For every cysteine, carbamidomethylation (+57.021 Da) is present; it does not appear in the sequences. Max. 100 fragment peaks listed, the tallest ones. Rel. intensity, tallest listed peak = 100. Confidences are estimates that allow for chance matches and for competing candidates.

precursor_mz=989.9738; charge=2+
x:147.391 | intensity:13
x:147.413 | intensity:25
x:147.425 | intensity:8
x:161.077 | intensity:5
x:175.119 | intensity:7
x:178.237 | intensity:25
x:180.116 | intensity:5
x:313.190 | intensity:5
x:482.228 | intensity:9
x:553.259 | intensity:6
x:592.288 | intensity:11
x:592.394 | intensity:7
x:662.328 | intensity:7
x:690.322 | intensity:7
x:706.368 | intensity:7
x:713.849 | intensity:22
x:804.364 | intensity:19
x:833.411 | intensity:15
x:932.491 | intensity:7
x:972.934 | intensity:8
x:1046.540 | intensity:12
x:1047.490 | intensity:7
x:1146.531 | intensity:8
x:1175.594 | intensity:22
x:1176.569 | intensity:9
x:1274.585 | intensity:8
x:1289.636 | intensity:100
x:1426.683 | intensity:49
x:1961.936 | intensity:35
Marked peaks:
175.119 → y1
592.288 → y5
932.491 → y8
1046.540 → y9
1175.594 → y10
1289.636 → y11
1426.683 → y12
713.849 → y12(2+)
482.228 → b4
553.259 → b5
690.322 → b6
804.364 → b7
1146.531 → b10
1274.585 → b11
662.328 → a6
313.190 → LQA internal
Sequences that fit:
- (-17.03)-QLEQAHNENVQLQASMR [99%]
PTMs: cyclisation to pyroglutamate on the N-terminus | Chemical formula: C81H131N27O29S | Mass error: +0.2 ppm | Explained intensity: 64% | Bonds covered: 10 of 16 | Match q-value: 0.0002 | Source protein: Protein bicaudal D isoform X1 (LOC113503376, A0A7E5WK65)

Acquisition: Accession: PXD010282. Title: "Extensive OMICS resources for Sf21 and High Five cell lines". Species listed for the study: Spodoptera frugiperda and Trichoplusia ni. Sample conditions: strain: High Five; material: cells; extract: tryptic peptides, high pH reversed-phase prefractionated; method: MaxQuant Andromeda peak list, HCD FTMS. Protease for the digest: trypsin. Fragment m/z values are singly charged equivalents where a charge could be assigned, and as recorded otherwise.